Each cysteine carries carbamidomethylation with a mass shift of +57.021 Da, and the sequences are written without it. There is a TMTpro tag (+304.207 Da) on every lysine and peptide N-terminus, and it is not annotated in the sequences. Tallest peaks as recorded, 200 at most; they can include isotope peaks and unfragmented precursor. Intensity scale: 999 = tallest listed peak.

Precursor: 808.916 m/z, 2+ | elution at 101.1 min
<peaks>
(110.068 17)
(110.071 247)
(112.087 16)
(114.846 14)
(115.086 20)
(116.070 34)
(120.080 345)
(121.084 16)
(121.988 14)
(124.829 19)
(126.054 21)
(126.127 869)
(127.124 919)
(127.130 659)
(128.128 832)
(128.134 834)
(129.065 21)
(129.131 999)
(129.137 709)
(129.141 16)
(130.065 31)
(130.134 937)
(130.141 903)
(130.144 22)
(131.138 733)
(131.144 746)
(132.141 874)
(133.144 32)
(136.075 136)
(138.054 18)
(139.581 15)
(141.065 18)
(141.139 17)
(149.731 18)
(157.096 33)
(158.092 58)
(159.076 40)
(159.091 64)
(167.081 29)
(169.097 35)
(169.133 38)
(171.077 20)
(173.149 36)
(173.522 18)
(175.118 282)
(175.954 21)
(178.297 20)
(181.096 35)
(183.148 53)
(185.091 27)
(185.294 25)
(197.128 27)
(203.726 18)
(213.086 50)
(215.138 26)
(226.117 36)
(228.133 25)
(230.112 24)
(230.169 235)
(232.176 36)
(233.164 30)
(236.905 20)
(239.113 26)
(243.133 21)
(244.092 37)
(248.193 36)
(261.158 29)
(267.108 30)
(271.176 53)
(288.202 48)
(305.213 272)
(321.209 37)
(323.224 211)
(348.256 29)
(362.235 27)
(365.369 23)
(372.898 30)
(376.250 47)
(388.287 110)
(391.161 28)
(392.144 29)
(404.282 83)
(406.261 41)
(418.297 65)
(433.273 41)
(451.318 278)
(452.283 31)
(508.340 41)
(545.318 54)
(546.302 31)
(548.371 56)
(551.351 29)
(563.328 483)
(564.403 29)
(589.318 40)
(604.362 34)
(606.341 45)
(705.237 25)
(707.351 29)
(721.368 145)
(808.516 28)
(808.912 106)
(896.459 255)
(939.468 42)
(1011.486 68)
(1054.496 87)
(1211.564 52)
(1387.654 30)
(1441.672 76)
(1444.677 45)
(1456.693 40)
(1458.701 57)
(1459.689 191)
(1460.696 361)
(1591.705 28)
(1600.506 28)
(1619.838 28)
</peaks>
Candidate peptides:
1) TAEDFADQFLR (99%)
Mods: only the fixed ones | Molecular formula: C66[13C]7H110N16[15N]2O23 | Intensity explained: 76% | From protein: Surfeit locus protein 4 (Surf4, Q64310) | Organism: Mus musculus | Peptide ends: one end was not made by the enzyme | Residues the ladder does not order: A2-E3, F5-A6, Q8-F9
Peak identities: 175.118 = y_1; 288.202 = y_2; 563.328 = y_4; 896.459 = y_7; 1011.486 = y_8; 1211.564 = y_10; 406.261 = b_1; 606.341 = b_3; 721.368 = b_4; 939.468 = b_6; 1054.496 = b_7; 158.092 = y_1-NH3; 271.176 = y_2-NH3; 545.318 = y_4-H2O; 546.302 = y_4-NH3; 808.912 = parent 2+; 391.161 = internal DQF; 392.144 = internal EDF; 112.087 = imm. R-NH3; 120.080 = imm. F; 305.213 = whole tag; 126.127 = reporter ion; 127.124 = reporter ion; 127.130 = reporter ion; 128.128 = reporter ion; 128.134 = reporter ion; 129.131 = reporter ion; 129.137 = reporter ion; 129.141 = reporter ion; 130.134 = reporter ion; 130.141 = reporter ion; 130.144 = reporter ion; 131.138 = reporter ion; 131.144 = reporter ion; 132.141 = reporter ion; 133.144 = reporter ion; 121.084 = imm. F M+1

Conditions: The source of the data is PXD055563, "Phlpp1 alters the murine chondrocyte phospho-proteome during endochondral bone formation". This sample is of Mus musculus origin. Recorded for this sample: material: chondrocytes; extract: total protein (unenriched); fraction: 11. Protease used: trypsin. The measurements were made on Orbitrap Fusion Lumos.